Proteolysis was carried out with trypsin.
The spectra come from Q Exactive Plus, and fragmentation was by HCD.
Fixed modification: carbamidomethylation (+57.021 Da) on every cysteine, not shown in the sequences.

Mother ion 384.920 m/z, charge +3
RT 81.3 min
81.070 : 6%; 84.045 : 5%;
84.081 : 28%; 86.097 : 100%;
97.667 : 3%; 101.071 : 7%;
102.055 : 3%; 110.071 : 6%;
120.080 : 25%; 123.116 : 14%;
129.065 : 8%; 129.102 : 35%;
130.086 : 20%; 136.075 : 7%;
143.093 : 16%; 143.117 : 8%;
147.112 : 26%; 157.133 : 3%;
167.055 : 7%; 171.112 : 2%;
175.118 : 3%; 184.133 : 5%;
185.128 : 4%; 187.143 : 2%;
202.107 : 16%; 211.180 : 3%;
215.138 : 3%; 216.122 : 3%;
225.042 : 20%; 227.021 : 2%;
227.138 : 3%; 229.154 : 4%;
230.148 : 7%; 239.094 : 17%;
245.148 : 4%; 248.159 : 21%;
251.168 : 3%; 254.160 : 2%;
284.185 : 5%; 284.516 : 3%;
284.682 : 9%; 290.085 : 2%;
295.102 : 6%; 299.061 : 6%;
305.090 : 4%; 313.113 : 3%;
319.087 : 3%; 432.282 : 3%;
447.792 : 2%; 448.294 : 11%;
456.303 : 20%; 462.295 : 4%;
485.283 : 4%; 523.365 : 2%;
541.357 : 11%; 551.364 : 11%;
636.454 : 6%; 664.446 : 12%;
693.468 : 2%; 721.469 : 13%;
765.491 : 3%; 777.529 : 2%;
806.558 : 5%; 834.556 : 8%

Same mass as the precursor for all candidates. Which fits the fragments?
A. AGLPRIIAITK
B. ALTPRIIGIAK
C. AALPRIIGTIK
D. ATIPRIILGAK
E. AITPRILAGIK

(A)
The b and y ions that match come to 7 for A, 4 for B, 2 for C, 3 for D and 4 for E.

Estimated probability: 99%
Identified fragments: y1 at 147.112; y2 at 248.159; y4 at 432.282; y8²⁺ at 456.303; y10²⁺ at 541.357; b2 at 129.065; b7 at 721.469; y1-H2O at 129.102; y1-NH3 at 130.086; y2-H2O at 230.148; y8-NH3²⁺ at 447.792; a2 at 101.071; internal PRIIA at 551.364; internal PRIIAI at 664.446; imm(K-NH3) at 84.081; imm(L/I) at 86.097